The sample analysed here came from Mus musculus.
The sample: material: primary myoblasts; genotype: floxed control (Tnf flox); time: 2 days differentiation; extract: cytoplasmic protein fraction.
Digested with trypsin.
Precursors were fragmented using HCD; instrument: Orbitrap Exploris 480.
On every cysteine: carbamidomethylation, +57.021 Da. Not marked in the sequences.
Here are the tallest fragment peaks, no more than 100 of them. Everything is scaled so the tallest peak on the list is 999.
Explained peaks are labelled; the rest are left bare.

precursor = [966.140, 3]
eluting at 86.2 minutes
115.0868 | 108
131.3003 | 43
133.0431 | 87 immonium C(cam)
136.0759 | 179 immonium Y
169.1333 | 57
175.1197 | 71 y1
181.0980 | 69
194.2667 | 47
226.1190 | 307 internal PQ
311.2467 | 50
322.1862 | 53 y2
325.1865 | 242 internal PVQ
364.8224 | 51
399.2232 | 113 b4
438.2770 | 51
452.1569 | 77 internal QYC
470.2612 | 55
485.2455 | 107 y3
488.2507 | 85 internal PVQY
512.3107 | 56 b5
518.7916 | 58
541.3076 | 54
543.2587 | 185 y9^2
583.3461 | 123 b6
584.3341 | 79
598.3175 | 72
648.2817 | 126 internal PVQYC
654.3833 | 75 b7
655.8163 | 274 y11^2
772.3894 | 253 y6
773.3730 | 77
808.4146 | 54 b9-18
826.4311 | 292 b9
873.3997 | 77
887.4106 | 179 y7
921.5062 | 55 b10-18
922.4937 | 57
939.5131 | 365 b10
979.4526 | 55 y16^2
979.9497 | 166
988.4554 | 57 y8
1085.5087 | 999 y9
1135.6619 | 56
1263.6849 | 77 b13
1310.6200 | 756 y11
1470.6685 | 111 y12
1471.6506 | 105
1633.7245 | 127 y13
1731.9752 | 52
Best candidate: LDIGLAAGDIPVQYCPQPTN(deam)GMVYFR
P(correct): 0.95
Modified residues: deamidation on N20
Elemental formula: C130H198N32O39S2
Calculated mass: 2895.3935 Da
Share of listed intensity explained: 80%
Cleavages seen: 16 of 25
Source protein: Presequence protease, mitochondrial (Pitrm1, Q8K411)
Residues: 574-599
Neutral mass: 2895.398 Da
Residues the ladder does not order: L1-G4, G8-D9, P11-Q13, P16-Q17, G21-V23